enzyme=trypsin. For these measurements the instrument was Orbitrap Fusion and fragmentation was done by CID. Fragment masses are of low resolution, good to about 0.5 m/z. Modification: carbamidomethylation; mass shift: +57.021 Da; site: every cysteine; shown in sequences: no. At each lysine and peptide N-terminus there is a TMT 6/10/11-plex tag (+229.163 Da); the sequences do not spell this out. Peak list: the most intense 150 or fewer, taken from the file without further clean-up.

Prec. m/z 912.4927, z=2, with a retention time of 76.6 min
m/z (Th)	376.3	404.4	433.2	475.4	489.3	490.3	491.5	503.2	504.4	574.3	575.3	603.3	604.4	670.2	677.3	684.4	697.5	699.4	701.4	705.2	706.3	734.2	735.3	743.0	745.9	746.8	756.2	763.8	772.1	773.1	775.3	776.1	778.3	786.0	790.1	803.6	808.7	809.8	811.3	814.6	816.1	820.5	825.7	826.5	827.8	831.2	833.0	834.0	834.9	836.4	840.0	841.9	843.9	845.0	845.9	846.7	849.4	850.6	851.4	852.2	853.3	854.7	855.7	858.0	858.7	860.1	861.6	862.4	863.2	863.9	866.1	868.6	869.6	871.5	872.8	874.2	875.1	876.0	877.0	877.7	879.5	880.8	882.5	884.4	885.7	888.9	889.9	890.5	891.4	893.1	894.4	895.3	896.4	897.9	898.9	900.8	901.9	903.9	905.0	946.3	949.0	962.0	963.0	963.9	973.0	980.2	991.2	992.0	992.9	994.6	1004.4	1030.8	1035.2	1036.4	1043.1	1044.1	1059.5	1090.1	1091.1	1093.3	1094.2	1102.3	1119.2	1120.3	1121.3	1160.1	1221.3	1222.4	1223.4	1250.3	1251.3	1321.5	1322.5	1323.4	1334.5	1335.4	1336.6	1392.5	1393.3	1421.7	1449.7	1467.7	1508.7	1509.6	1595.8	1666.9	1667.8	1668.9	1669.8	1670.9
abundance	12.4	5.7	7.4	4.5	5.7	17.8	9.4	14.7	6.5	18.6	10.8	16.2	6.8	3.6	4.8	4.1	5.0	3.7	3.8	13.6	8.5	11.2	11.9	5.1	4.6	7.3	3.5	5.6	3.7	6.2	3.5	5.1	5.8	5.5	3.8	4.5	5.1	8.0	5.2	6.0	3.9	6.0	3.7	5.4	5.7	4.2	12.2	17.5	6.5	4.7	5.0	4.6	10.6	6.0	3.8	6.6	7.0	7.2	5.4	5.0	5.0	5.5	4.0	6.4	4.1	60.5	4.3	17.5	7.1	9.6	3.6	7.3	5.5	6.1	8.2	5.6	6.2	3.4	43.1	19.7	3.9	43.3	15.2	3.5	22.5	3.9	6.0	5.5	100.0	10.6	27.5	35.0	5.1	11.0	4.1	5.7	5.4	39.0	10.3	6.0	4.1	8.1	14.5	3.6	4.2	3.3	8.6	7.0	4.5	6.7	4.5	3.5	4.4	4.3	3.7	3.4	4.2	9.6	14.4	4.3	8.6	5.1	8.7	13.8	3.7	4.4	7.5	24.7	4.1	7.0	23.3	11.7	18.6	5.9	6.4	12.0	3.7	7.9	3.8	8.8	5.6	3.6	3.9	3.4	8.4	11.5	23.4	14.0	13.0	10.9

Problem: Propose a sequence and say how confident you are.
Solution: {"SSVAMQEQMLGGK": "99%"}

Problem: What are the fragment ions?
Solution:
376.3 → y_1 or a_2
433.2 → y_2
490.3 → y_3
503.2 → b_3
574.3 → b_4
603.3 → y_4
604.4 → y_4 isotope
677.3 → a_5
705.2 → b_5
862.4 → y_6
863.2 → y_6 isotope
1321.5 → y_10

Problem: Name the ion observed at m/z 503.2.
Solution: At m/z 503.2 the ion is b_3, which denotes the first 3 residues (SSV), charge 1+.

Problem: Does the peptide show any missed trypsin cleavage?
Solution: None were missed.